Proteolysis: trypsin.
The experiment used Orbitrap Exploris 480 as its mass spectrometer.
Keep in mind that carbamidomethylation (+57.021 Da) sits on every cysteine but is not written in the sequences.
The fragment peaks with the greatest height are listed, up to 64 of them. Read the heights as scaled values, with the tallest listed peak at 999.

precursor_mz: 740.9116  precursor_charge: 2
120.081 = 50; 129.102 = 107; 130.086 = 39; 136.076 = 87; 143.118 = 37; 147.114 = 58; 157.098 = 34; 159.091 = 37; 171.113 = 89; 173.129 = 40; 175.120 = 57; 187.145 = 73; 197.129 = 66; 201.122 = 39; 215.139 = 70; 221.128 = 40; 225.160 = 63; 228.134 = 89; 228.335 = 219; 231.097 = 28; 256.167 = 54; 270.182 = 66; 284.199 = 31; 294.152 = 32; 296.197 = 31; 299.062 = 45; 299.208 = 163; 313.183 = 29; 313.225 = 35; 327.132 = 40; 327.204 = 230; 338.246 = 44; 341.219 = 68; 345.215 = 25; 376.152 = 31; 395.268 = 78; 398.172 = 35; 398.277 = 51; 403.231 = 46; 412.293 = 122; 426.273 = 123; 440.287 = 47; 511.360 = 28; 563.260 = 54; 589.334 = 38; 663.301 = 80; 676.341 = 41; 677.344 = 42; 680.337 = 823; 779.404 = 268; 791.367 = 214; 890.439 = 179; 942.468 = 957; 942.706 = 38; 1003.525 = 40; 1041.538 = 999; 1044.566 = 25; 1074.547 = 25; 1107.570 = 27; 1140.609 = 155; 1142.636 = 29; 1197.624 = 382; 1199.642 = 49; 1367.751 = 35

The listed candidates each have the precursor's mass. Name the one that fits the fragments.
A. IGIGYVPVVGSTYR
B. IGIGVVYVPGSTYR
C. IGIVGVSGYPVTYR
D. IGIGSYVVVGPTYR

IGIGVVYVPGSTYR, listed as B. Matching b and y ions: 7 for A, 12 for B, 8 for C and 7 for D.

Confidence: 99%
Assignments: 129.102: int(GV-CO) | 136.076: imm(Y) | 143.118: a2+ | 157.098: int(GV) | 171.113: b2+ | 175.120: y1+ | 197.129: int(VP) | 228.134: int(GIG) | 256.167: int(GVV) | 270.182: int(IGV) | 284.199: b3+ | 313.225: a4+ | 327.204: int(GIGV) | 341.219: b4+ | 412.293: a5+ | 440.287: b5+ | 663.301: y6-NH3+ | 680.337: y6+ | 779.404: y7+ | 942.468: y8+ | 1041.538: y9+ | 1140.609: y10+ | 1197.624: y11+ | 1367.751: y13+